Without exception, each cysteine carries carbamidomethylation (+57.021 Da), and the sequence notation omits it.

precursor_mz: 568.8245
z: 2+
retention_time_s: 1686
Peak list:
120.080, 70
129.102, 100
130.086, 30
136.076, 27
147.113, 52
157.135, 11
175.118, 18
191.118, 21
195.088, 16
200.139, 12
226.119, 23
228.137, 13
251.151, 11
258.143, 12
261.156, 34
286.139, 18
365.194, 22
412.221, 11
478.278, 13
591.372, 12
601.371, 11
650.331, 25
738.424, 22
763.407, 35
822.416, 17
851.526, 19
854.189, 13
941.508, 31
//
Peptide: DGIIHNIINK (confidence 99%)
PTMs: none; Chemical formula: C50H85N15O15; Calculated monoisotopic mass: 1135.6350 Da; Bond coverage: 7 of 9; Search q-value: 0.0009; Residues whose order the peaks leave open: D1-I3
Peak identities:
129.102  y1-H2O+
130.086  y1-NH3+
147.113  y1+
258.143  a3+
261.156  y2+
286.139  b3+
365.194  int IHN
478.278  int IIHN
601.371  y5+
650.331  b6+
738.424  y6+
763.407  b7+
851.526  y7+

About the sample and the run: Sample conditions: organism: Plasmodium falciparum. Digestion protease: trypsin. Fragmented using HCD.